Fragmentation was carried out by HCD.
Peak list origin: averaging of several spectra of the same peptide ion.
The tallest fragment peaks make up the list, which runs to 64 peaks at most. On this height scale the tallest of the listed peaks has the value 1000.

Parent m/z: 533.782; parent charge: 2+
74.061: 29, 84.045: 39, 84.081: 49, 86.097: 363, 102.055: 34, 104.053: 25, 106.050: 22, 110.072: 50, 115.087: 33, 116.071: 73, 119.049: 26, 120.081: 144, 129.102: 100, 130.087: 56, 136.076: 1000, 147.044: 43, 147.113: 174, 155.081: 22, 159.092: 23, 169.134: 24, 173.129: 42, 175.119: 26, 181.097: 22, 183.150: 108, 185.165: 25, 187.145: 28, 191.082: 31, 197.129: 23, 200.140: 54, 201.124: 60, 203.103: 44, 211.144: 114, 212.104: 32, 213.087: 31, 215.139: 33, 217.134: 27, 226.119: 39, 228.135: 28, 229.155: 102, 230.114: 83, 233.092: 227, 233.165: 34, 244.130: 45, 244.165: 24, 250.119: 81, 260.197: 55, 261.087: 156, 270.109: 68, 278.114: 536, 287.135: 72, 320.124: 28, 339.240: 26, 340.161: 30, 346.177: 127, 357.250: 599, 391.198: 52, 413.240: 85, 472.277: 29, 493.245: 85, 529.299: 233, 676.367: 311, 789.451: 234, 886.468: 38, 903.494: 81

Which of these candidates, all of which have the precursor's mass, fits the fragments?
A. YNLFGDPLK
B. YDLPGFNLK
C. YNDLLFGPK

Best fit: A
b and y ions that find a matching peak: 10 for A, 3 for B and 5 for C.

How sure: high
Assignments:
| m/z | ion |
|---|---|
| 84.08 | immonium K-NH3 |
| 86.10 | immonium L/I |
| 120.08 | immonium F |
| 129.10 | y1-H2O |
| 130.09 | y1-NH3 |
| 136.08 | immonium Y |
| 147.11 | y1 |
| 183.15 | int(PL-CO) |
| 200.14 | int(NL-CO) |
| 211.14 | int(PL) |
| 213.09 | int(DP) |
| 228.14 | int(NL) |
| 250.12 | a2 |
| 260.20 | y2 |
| 261.09 | b2-NH3 |
| 270.11 | int(GDP) |
| 278.11 | b2 |
| 320.12 | int(FGD) |
| 339.24 | y3-H2O |
| 357.25 | y3 |
| 391.20 | b3 |
| 472.28 | y4 |
| 529.30 | y5 |
| 676.37 | y6 |
| 789.45 | y7 |
| 886.47 | y8-NH3 |
| 903.49 | y8 |